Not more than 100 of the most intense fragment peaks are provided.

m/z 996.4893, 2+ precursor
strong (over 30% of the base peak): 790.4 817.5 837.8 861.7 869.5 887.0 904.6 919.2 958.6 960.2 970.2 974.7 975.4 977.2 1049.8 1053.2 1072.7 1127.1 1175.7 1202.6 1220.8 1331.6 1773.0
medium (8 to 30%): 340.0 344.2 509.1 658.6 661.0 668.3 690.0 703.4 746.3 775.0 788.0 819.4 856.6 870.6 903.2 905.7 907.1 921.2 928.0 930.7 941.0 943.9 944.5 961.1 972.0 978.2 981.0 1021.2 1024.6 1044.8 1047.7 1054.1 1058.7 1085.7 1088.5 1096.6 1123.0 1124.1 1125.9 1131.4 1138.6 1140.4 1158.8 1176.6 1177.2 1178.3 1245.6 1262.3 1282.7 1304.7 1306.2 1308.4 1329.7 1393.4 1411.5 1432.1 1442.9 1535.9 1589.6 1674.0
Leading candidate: VFDWIEANLSEQQIVSN 0.99
Mods: none | Elemental formula: C89H134N22O30 | Theoretical neutral mass: 1990.9636 Da | Intensity explained: 29% | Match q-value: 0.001 | From protein: Eukaryotic translation initiation factor 4 gamma 1 (EIF4G1, Q04637) | Neutral mass: 1990.964 Da | Peptide ends: one end was not made by the enzyme | Order not fixed by the main ion series: V1-I5, Q12-I14, S16-N17
Peak labels:
344.2: b3-H2O
790.4: b6
817.5: y7
861.7: b7
904.6: y8
905.7: y8 M+1
975.4: b8
1088.5: b9
1175.7: b10
1176.6: b10 M+1
1202.6: y11
1304.7: b11
1331.6: y12
1674.0: b14
1773.0: b15

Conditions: The material is from Homo sapiens. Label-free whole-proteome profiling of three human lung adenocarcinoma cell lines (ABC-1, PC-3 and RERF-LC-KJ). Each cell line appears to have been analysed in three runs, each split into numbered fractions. Sample details: strain: PC-3; material: cells; health: lung adenocarcinoma. Digest: trypsin. The spectra come from LTQ Orbitrap, and fragmentation was by CID. The fragment scans are low resolution (about ±0.5 m/z).